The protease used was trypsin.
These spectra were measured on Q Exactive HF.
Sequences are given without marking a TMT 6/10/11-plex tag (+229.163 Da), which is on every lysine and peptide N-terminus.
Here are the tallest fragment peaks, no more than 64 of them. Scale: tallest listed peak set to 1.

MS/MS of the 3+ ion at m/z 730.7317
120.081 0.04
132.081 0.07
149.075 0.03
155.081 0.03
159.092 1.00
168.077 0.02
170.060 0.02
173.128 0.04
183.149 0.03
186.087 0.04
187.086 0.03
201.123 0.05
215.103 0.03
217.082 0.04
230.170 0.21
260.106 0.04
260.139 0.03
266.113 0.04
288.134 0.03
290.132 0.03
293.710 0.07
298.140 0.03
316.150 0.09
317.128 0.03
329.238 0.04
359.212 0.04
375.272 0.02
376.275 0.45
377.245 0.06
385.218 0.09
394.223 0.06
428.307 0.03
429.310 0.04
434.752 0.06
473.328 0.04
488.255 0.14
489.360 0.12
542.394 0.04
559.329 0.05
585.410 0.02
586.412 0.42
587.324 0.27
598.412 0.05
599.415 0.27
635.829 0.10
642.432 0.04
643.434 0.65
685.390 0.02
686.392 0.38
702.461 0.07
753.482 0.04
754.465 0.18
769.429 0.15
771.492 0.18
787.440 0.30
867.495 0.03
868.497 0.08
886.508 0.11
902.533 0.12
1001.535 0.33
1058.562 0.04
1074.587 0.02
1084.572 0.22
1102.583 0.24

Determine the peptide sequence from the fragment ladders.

The precursor appears at m/z 730.7317 with charge 3+; its neutral mass is 2189.173 Da.

y series | from C-terminus | start H2O + H+ (19.018):
y1 376.275: +357.257 = K(+229.16)
y2 489.360: +113.085 = L/I
y3 586.412: +97.052 = P
y4 643.434: +57.022 = G
y5 771.492: +128.058 = Q
y6 902.533: +131.041 = M
The last y ion falls 1287.65 short of MH+, which corresponds to an unassigned stretch

b series, N-terminal residue first, counted from a proton (1.007):
b1 359.212: +358.205 = E with the terminal +229.16
b2 488.255: +129.043 = E
b3 587.324: +99.069 = V
b4 686.392: +99.068 = V
b5 787.440: +101.048 = T
b6 886.508: +99.068 = V
b7 1001.535: +115.027 = D
b8 1102.583: +101.048 = T

The complement of y 902.533 lies 186.07 from b 1102.583: W

Sequence matched: EEVVTVDTWMQGPLK (theoretical mass 2189.181 Da). Note that the steps do not separate L from I.

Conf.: 0.99
Explained peaks: [(159.092, "Imm-W"), (643.434, "y4"), (376.275, "y1"), (586.412, "y3"), (686.392, "b4"), (1001.535, "b7"), (787.440, "b5"), (587.324, "b3"), (1102.583, "b8"), (1084.572, "b8-H2O"), (230.170, "intact tag"), (771.492, "y5"), (754.465, "y5-NH3"), (769.429, "b5-H2O"), (488.255, "b2"), (902.533, "y6"), (489.360, "y2"), (886.508, "b6"), (316.150, "int(TVD)"), (868.497, "b6-H2O"), (293.710, "y3 2+"), (201.123, "int(VT)"), (559.329, "a3"), (359.212, "b1"), (260.106, "int(MQ)"), (173.128, "int(VT-CO)"), (217.082, "int(DT)"), (186.087, "int(QG)"), (260.139, "int(TW-CO)"), (288.134, "int(TW)"), (215.103, "int(VD)"), (155.081, "int(GP)"), (298.140, "int(TVD-H2O)"), (317.128, "int(MQG)"), (1074.587, "a8")]